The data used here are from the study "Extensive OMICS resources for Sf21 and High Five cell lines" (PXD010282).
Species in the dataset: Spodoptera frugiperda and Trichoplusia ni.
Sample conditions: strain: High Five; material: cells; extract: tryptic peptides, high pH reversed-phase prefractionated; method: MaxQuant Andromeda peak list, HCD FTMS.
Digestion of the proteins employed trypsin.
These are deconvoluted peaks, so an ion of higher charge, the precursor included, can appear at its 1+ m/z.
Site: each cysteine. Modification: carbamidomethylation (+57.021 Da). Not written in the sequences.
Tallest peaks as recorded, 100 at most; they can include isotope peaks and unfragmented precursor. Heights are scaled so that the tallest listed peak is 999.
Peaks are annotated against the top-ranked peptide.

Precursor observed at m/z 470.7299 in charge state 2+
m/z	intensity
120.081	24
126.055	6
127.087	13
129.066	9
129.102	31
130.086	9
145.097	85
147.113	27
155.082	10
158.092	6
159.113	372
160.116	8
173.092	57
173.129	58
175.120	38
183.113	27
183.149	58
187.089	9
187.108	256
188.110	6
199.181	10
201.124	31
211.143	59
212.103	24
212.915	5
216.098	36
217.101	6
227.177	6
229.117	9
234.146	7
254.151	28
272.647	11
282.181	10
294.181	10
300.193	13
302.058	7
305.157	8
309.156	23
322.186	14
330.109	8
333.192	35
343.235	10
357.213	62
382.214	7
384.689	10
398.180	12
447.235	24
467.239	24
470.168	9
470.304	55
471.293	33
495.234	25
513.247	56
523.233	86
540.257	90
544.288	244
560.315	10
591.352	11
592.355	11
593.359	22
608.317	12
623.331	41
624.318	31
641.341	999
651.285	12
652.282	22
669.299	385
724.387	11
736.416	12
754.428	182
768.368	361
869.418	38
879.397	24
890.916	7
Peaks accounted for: 175.12: y1 | 322.19: y2 | 540.26: y3 | 669.30: y4 | 768.37: y5 | 384.69: y5^2 | 869.42: y6 | 173.09: b2 | 158.09: y1-17 | 523.23: y3-17 | 651.29: y4-18 | 155.08: b2-18 | 254.15: b3-18 | 145.10: a2 | 120.08: F immonium
Candidates:
1) ATVEW[+31.9898]FR 90%
Mods: dioxidation on W5
Formula: C43H61N11O13
Theoretical neutral mass: 939.4450 Da
Mass error: +0.2 ppm
Share of listed intensity explained: 28%
Cleavages seen: 6 of 6
Neutral mass: 939.445 Da
Order not fixed by the main ion series: none